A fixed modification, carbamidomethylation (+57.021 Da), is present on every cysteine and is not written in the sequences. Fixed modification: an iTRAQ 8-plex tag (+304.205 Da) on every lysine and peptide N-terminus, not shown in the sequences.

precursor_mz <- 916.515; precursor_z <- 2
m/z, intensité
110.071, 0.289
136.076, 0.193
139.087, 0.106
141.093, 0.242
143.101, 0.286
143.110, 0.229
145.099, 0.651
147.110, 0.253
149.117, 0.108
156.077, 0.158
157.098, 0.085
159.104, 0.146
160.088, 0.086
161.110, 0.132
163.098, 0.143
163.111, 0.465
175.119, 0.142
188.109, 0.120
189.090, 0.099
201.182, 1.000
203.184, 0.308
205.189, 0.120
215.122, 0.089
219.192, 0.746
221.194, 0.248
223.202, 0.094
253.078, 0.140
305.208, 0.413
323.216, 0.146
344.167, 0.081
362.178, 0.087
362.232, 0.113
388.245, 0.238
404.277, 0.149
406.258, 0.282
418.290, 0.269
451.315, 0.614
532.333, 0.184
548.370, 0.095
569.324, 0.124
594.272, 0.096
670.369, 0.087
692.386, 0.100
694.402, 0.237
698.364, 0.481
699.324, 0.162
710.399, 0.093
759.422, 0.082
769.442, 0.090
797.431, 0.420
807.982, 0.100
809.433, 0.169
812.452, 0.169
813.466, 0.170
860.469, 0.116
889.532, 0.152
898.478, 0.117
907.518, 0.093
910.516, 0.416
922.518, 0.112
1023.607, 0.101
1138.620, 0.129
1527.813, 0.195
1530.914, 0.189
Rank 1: TYEVLIDNEK (firm, 99%)
Modified residues: only the fixed ones
Theoretical neutral mass: 1831.0189 Da
Cleavages seen: 8 of 9
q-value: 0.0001
Precursor neutral mass: 1831.015 Da
Termini: one end was not made by the enzyme
Residues whose order the peaks leave open: N8-E9
Peak labels:
136.076 Imm-Y
406.258 b1
451.315 y1
569.324 b2
670.369 a3
694.402 y3
698.364 b3
769.442 a4
797.431 b4
809.433 y4
907.518 precursor-H2O 2+
910.516 b5
922.518 y5
1023.607 b6
1138.620 b7

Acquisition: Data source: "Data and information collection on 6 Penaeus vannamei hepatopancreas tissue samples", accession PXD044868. Organism(s): Penaeus vannamei. Conditions of this sample: material: hepatopancreas; treatment: white spot syndrome virus infection; time: 12 h post infection. Digestion: trypsin. Instrument: Q Exactive HF.